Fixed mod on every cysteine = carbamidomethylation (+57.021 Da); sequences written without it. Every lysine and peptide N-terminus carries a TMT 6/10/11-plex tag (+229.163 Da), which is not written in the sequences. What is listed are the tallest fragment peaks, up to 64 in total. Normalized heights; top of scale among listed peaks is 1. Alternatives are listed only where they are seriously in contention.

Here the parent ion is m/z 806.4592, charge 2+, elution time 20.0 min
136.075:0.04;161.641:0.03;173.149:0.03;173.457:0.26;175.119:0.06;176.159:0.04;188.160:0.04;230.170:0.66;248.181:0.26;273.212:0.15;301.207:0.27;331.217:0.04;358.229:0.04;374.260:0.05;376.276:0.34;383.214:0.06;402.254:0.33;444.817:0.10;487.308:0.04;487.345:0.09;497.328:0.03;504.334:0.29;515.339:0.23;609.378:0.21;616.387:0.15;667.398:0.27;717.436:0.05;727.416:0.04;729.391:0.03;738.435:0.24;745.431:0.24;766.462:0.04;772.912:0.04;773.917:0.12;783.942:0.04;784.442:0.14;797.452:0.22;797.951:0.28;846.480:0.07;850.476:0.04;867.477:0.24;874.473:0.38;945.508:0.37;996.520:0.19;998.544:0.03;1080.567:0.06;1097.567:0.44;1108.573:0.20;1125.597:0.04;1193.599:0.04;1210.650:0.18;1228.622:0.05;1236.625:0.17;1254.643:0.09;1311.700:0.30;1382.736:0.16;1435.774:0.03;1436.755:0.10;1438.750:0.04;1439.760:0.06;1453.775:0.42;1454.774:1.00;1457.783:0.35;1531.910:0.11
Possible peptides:
1. ATITEEAYQK - 0.90
Modifications: only the fixed ones; Monoisotopic mass: 1610.8921 Da; Precursor mass error: +7.3 ppm; Explained intensity: 61%; Cleavages seen: 9 of 9; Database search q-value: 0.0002; Protein's organism: Homo sapiens; Order taken from the database: none
Annotated peaks: {"immonium Y": 136.08, "whole tag": 230.17, "a1+": 273.21, "b1+": 301.21, "a2+": 374.26, "y1+": 376.28, "b2+": 402.25, "y2-NH3+": 487.31, "a3+": 487.35, "b3-H2O+": 497.33, "y2+": 504.33, "b3+": 515.34, "b4+": 616.39, "y3+": 667.40, "a5+": 717.44, "b5-H2O+": 727.42, "y4+": 738.44, "b5+": 745.43, "p-H2O++": 797.45, "p-H2O++ isotope": 797.95, "a6+": 846.48, "y5+": 867.48, "b6+": 874.47, "b7+": 945.51, "y6+": 996.52, "y7+": 1097.57, "b8+": 1108.57, "y8+": 1210.65, "b9+": 1236.63, "y9+": 1311.70}

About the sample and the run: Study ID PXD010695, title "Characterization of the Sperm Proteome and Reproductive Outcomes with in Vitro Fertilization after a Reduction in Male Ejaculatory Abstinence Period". Taxon: Homo sapiens. Conditions of this sample: material: sperm from semen; clinical group: normal. Protein cleavage by trypsin. Which instrument and fragmentation? Orbitrap Fusion and HCD.